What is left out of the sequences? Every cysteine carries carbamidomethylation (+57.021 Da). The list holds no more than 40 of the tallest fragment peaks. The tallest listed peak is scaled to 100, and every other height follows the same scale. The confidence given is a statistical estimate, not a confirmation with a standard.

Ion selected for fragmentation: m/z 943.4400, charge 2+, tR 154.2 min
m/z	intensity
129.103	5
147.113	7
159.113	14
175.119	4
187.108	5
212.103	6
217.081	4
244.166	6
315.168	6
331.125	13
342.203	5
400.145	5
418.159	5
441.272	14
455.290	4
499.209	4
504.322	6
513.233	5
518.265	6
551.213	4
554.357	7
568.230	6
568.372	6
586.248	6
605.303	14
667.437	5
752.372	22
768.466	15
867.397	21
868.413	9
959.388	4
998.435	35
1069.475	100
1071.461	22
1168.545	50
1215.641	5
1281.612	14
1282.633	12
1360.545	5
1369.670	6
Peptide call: SVSENSLVAMDFSGQTGR picked at isotope +1 (confidence 90%)
Protein: Growth factor receptor-bound protein 10 (GRB10, Q13322); Species: Homo sapiens
Peaks accounted for: 159.11 (a2), 175.12 (y1), 187.11 (b2), 217.08 (internal-SE), 315.17 (internal-NSL), 331.13 (internal-SEN), 418.16 (internal-SENS), 518.27 (y5), 586.25 (b6-H2O), 605.30 (y6), 752.37 (y7), 867.40 (y8), 998.44 (y9), 1069.48 (y10), 1168.55 (y11)

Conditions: The analysed material came from Homo sapiens. Experimental condition: strain: HEK293T; material: cells; method: Q Exactive, data-dependent MS/MS. Protease: trypsin. For these spectra the fragmentation method was HCD.